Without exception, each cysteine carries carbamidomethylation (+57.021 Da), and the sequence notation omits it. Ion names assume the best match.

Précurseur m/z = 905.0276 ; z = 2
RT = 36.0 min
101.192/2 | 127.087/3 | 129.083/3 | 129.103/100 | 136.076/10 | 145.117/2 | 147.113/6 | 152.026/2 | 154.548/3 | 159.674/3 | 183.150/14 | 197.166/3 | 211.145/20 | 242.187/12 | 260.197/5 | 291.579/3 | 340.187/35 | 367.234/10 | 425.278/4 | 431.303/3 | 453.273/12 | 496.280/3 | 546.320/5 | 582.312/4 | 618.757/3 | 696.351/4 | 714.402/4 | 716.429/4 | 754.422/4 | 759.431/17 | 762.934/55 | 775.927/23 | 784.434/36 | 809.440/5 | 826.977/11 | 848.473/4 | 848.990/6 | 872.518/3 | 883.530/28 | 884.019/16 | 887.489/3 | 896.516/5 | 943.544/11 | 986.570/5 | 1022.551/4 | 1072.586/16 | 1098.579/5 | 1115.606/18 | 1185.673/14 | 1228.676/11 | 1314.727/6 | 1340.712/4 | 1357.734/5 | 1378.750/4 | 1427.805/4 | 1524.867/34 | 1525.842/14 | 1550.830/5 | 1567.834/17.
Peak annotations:
129.10,y1-18
147.11,y1
242.19,b2
260.20,y2
340.19,int. PLE
431.30,y3
453.27,int. PLEI
546.32,y4
582.31,int. PLEIE
696.35,int. PLEIEN
759.43,y6
775.93,y13-17(2+)
784.43,y13(2+)
848.47,y14(2+)
872.52,y7
896.52,precursor-17(2+)
986.57,y8
1098.58,y9-17
1115.61,y9
1228.68,y10
1340.71,y11-17
1357.73,y11
1378.75,b12
1550.83,y13-17
Top hit: IKPLEIENLNVDK(carb)LK (prob. 90%)
Elemental formula: C81H141N21O25 | Precursor error: -0.1 ppm | Bonds covered: 12 of 14 | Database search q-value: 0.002 | Source protein: Troponin T (TNT, Q9XZ71) | Residues: 181-195 | Neutral mass: 1808.041 Da

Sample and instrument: The sample was prepared from Periplaneta americana. Experimental condition: material: brain tissue; treatment: commercial pesticide (Laxman Rekha). The sample was digested using trypsin. The instrument in this experiment was Q Exactive; ions were fragmented by HCD.